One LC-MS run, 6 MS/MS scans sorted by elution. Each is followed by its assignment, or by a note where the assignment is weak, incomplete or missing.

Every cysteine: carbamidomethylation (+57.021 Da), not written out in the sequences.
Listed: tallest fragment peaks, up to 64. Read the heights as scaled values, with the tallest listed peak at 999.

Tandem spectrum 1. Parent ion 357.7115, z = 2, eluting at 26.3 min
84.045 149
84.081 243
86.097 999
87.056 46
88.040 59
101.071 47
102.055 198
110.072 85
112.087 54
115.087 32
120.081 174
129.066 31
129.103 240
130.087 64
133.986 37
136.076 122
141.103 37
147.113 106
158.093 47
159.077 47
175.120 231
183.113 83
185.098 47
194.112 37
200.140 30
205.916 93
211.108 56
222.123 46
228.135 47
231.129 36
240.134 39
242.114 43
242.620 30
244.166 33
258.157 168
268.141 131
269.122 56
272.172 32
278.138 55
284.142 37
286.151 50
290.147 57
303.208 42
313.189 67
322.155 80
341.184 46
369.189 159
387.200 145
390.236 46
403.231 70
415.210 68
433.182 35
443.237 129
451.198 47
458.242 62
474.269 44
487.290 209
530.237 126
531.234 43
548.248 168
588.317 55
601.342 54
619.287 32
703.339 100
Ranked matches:
  INPSGVK, probability 0.98
Assigned peaks:
84.045 149 n/a
84.081 243 immonium K-NH3
86.097 999 immonium L/I
87.056 46 immonium N
88.040 59 n/a
101.071 47 n/a
102.055 198 n/a
110.072 85 n/a
112.087 54 n/a
115.087 32 n/a
120.081 174 n/a
129.066 31 n/a
129.103 240 y1-H2O
130.087 64 y1-NH3
133.986 37 n/a
136.076 122 n/a
141.103 37 n/a
147.113 106 y1
158.093 47 n/a
159.077 47 n/a
175.120 231 n/a
183.113 83 n/a
185.098 47 n/a
194.112 37 n/a
200.140 30 a2
205.916 93 n/a
211.108 56 b2-NH3
222.123 46 n/a
228.135 47 b2
231.129 36 n/a
240.134 39 n/a
242.114 43 PSG internal
242.620 30 n/a
244.166 33 n/a
258.157 168 n/a
268.141 131 n/a
269.122 56 n/a
272.172 32 n/a
278.138 55 n/a
284.142 37 n/a
286.151 50 n/a
290.147 57 n/a
303.208 42 y3
313.189 67 n/a
322.155 80 n/a
341.184 46 PSGV internal
369.189 159 n/a
387.200 145 n/a
390.236 46 y4
403.231 70 n/a
415.210 68 n/a
433.182 35 n/a
443.237 129 n/a
451.198 47 n/a
458.242 62 n/a
474.269 44 n/a
487.290 209 y5
530.237 126 n/a
531.234 43 n/a
548.248 168 n/a
588.317 55 n/a
601.342 54 n/a
619.287 32 n/a
703.339 100 n/a

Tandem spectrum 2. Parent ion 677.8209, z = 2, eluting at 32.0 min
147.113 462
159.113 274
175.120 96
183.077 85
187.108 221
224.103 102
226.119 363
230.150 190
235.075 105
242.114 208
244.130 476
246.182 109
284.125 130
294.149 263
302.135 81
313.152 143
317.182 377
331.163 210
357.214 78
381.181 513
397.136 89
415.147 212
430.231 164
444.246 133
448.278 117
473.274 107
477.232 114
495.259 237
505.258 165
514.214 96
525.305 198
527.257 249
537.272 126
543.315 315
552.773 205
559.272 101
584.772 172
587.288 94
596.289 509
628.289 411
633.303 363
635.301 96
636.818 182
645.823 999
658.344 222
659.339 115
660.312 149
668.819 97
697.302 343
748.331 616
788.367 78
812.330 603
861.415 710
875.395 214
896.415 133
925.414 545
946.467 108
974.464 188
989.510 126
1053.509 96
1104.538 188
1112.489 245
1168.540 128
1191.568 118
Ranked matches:
  VSDKLDCGVSM[+15.9949]K, probability 0.99
Assigned peaks:
147.113 462 y1
159.113 274 a2
175.120 96 n/a
183.077 85 n/a
187.108 221 b2
224.103 102 n/a
226.119 363 n/a
230.150 190 y2-CH4SO
235.075 105 SM[+15.9949] internal
242.114 208 n/a
244.130 476 DK internal
246.182 109 n/a
284.125 130 b3-H2O
294.149 263 y2
302.135 81 b3
313.152 143 SDK-H2O internal
317.182 377 y3-CH4SO
331.163 210 SDK internal
357.214 78 DKL internal
381.181 513 y3
397.136 89 n/a
415.147 212 n/a
430.231 164 b4
444.246 133 SDKL internal
448.278 117 n/a
473.274 107 y5-CH4SO
477.232 114 n/a
495.259 237 y9-CH4SO(2+)
505.258 165 n/a
514.214 96 n/a
525.305 198 b5-H2O
527.257 249 y9(2+)
537.272 126 y5
543.315 315 b5
552.773 205 y10-CH4SO(2+)
559.272 101 n/a
584.772 172 y10(2+)
587.288 94 n/a
596.289 509 y11-CH4SO(2+)
628.289 411 y11(2+)
633.303 363 y6-CH4SO
635.301 96 n/a
636.818 182 n/a
645.823 999 prec-CH4SO(2+)
658.344 222 b6
659.339 115 n/a
660.312 149 n/a
668.819 97 prec-H2O(2+)
697.302 343 y6
748.331 616 y7-CH4SO
788.367 78 n/a
812.330 603 y7
861.415 710 y8-CH4SO
875.395 214 b8
896.415 133 n/a
925.414 545 y8
946.467 108 a9
974.464 188 b9
989.510 126 y9-CH4SO
1053.509 96 y9
1104.538 188 y10-CH4SO
1112.489 245 n/a
1168.540 128 y10
1191.568 118 y11-CH4SO

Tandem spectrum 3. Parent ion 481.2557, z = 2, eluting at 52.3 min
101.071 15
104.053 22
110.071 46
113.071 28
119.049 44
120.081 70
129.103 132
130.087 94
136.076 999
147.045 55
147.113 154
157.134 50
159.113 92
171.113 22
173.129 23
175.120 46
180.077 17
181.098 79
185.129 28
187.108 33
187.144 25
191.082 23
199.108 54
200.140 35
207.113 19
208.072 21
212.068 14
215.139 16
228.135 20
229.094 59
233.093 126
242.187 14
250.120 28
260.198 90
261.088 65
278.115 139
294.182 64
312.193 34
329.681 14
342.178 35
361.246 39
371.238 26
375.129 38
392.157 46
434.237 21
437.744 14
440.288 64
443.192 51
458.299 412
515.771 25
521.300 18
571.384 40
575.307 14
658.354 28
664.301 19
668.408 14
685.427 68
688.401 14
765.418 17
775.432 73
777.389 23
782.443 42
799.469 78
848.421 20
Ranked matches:
  LAIEQMEK, probability 0.80
  other, probability 0.20
Assigned peaks:
101.071 15 immonium Q
104.053 22 immonium M
110.071 46 n/a
113.071 28 n/a
119.049 44 n/a
120.081 70 n/a
129.103 132 y1-H2O
130.087 94 y1-NH3
136.076 999 n/a
147.045 55 n/a
147.113 154 y1
157.134 50 a2
159.113 92 n/a
171.113 22 n/a
173.129 23 n/a
175.120 46 n/a
180.077 17 n/a
181.098 79 n/a
185.129 28 b2
187.108 33 n/a
187.144 25 n/a
191.082 23 n/a
199.108 54 n/a
200.140 35 n/a
207.113 19 n/a
208.072 21 n/a
212.068 14 n/a
215.139 16 n/a
228.135 20 n/a
229.094 59 n/a
233.093 126 n/a
242.187 14 n/a
250.120 28 n/a
260.198 90 n/a
261.088 65 n/a
278.115 139 n/a
294.182 64 n/a
312.193 34 n/a
329.681 14 n/a
342.178 35 n/a
361.246 39 n/a
371.238 26 n/a
375.129 38 n/a
392.157 46 n/a
434.237 21 n/a
437.744 14 n/a
440.288 64 n/a
443.192 51 n/a
458.299 412 n/a
515.771 25 n/a
521.300 18 n/a
571.384 40 n/a
575.307 14 n/a
658.354 28 n/a
664.301 19 y5
668.408 14 n/a
685.427 68 n/a
688.401 14 n/a
765.418 17 n/a
775.432 73 n/a
777.389 23 y6
782.443 42 n/a
799.469 78 n/a
848.421 20 y7
Likely co-fragmented peptide: YNNIPTIK, charge 2, m/z 481.77; its peaks: 260.20 = y2, 278.12 = b2, 361.25 = y3, 392.16 = b3, 458.30 = y4, 571.38 = y5, 685.43 = y6, 799.47 = y7

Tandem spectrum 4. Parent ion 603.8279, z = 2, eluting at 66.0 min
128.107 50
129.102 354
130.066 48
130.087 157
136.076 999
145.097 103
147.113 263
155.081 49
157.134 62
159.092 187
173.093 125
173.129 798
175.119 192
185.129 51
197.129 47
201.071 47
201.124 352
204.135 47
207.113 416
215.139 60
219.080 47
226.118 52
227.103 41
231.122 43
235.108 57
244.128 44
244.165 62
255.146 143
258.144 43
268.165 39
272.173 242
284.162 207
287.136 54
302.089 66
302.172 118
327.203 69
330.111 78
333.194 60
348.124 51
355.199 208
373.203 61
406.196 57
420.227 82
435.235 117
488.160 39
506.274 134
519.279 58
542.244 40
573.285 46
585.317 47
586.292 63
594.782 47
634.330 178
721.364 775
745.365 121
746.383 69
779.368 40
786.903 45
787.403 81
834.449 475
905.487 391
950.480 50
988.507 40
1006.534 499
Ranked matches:
  SLTALSQAYPR, probability 0.99
Assigned peaks:
128.107 50 n/a
129.102 354 n/a
130.066 48 n/a
130.087 157 n/a
136.076 999 immonium Y
145.097 103 TA-CO internal
147.113 263 n/a
155.081 49 TA-H2O internal
157.134 62 AL-CO internal
159.092 187 n/a
173.093 125 TA internal
173.129 798 a2
175.119 192 y1
185.129 51 AL internal
197.129 47 LT-H2O internal
201.071 47 n/a
201.124 352 b2
204.135 47 n/a
207.113 416 AY-CO internal
215.139 60 LT internal
219.080 47 n/a
226.118 52 n/a
227.103 41 n/a
231.122 43 n/a
235.108 57 AY internal
244.128 44 n/a
244.165 62 n/a
255.146 143 y2-NH3
258.144 43 n/a
268.165 39 n/a
272.173 242 y2
284.162 207 b3-H2O
287.136 54 SQA internal
302.089 66 n/a
302.172 118 b3
327.203 69 n/a
330.111 78 n/a
333.194 60 n/a
348.124 51 n/a
355.199 208 b4-H2O
373.203 61 n/a
406.196 57 n/a
420.227 82 n/a
435.235 117 y3
488.160 39 n/a
506.274 134 y4
519.279 58 n/a
542.244 40 n/a
573.285 46 n/a
585.317 47 n/a
586.292 63 n/a
594.782 47 n/a
634.330 178 y5
721.364 775 y6
745.365 121 n/a
746.383 69 n/a
779.368 40 n/a
786.903 45 n/a
787.403 81 n/a
834.449 475 y7
905.487 391 y8
950.480 50 n/a
988.507 40 n/a
1006.534 499 y9

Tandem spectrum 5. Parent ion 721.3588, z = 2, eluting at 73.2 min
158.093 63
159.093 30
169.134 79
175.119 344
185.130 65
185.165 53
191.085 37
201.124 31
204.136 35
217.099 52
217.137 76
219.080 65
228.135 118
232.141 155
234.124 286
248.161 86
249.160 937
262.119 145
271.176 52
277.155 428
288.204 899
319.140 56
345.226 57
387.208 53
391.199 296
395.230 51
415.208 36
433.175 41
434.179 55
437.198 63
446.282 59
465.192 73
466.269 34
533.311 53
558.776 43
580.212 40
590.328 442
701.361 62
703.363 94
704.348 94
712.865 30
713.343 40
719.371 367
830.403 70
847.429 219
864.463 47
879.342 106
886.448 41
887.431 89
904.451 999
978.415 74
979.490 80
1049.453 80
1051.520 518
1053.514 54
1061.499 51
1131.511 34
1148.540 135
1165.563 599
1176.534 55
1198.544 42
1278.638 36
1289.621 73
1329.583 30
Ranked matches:
  YLNFGQEGSTLGR, probability 0.99
Assigned peaks:
158.093 63 y1-NH3
159.093 30 n/a
169.134 79 n/a
175.119 344 y1
185.130 65 n/a
185.165 53 n/a
191.085 37 n/a
201.124 31 n/a
204.136 35 n/a
217.099 52 n/a
217.137 76 n/a
219.080 65 n/a
228.135 118 LN internal
232.141 155 y2
234.124 286 NF-CO internal
248.161 86 n/a
249.160 937 a2
262.119 145 NF internal
271.176 52 n/a
277.155 428 b2
288.204 899 n/a
319.140 56 NFG internal
345.226 57 y3
387.208 53 n/a
391.199 296 b3
395.230 51 n/a
415.208 36 y8-H2O(2+)
433.175 41 n/a
434.179 55 n/a
437.198 63 n/a
446.282 59 n/a
465.192 73 n/a
466.269 34 n/a
533.311 53 n/a
558.776 43 n/a
580.212 40 n/a
590.328 442 y6
701.361 62 y7-H2O
703.363 94 n/a
704.348 94 n/a
712.865 30 n/a
713.343 40 n/a
719.371 367 y7
830.403 70 y8-NH3
847.429 219 y8
864.463 47 n/a
879.342 106 n/a
886.448 41 y9-H2O
887.431 89 y9-NH3
904.451 999 y9
978.415 74 n/a
979.490 80 n/a
1049.453 80 n/a
1051.520 518 y10
1053.514 54 n/a
1061.499 51 n/a
1131.511 34 n/a
1148.540 135 y11-NH3
1165.563 599 y11
1176.534 55 n/a
1198.544 42 n/a
1278.638 36 y12
1289.621 73 n/a
1329.583 30 n/a

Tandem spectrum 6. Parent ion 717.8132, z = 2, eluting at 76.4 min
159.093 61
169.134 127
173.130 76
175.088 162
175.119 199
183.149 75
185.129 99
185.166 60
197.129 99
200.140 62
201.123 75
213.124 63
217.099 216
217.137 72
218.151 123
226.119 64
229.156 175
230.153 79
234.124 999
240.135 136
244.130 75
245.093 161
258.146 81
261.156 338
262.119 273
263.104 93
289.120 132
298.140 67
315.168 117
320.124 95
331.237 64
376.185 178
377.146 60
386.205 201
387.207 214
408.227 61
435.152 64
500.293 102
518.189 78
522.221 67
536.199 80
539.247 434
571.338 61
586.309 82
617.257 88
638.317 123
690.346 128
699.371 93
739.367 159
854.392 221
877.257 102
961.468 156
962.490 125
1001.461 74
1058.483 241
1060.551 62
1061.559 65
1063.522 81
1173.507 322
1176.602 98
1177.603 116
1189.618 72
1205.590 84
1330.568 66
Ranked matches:
  NFDGFDTVYDNK, probability 0.99
Assigned peaks:
159.093 61 n/a
169.134 127 n/a
173.130 76 TV-CO internal
175.088 162 n/a
175.119 199 n/a
183.149 75 n/a
185.129 99 n/a
185.166 60 n/a
197.129 99 n/a
200.140 62 n/a
201.123 75 TV internal
213.124 63 n/a
217.099 216 n/a
217.137 72 n/a
218.151 123 n/a
226.119 64 n/a
229.156 175 n/a
230.153 79 n/a
234.124 999 a2
240.135 136 n/a
244.130 75 y2-NH3
245.093 161 b2-NH3
258.146 81 n/a
261.156 338 y2
262.119 273 b2
263.104 93 FD internal
289.120 132 n/a
298.140 67 n/a
315.168 117 n/a
320.124 95 FDG internal
331.237 64 n/a
376.185 178 y3
377.146 60 b3
386.205 201 n/a
387.207 214 n/a
408.227 61 n/a
435.152 64 DGFD internal
500.293 102 n/a
518.189 78 n/a
522.221 67 y4-NH3
536.199 80 n/a
539.247 434 y4
571.338 61 n/a
586.309 82 n/a
617.257 88 n/a
638.317 123 y5
690.346 128 n/a
699.371 93 n/a
739.367 159 y6
854.392 221 y7
877.257 102 n/a
961.468 156 n/a
962.490 125 n/a
1001.461 74 y8
1058.483 241 y9
1060.551 62 n/a
1061.559 65 n/a
1063.522 81 n/a
1173.507 322 y10
1176.602 98 n/a
1177.603 116 n/a
1189.618 72 n/a
1205.590 84 n/a
1330.568 66 n/a

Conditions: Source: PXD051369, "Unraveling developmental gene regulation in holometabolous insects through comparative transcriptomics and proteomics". Biological source: Bombyx mori. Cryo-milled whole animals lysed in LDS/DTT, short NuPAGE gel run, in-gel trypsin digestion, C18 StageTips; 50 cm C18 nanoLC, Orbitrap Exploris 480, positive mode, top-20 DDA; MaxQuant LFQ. The sample: material: whole animal; time: pupa, day 3 post-pupation; stage: pupa. The peptides come from proteins digested with trypsin. Instrument: Orbitrap Exploris 480 (fragmentation by HCD).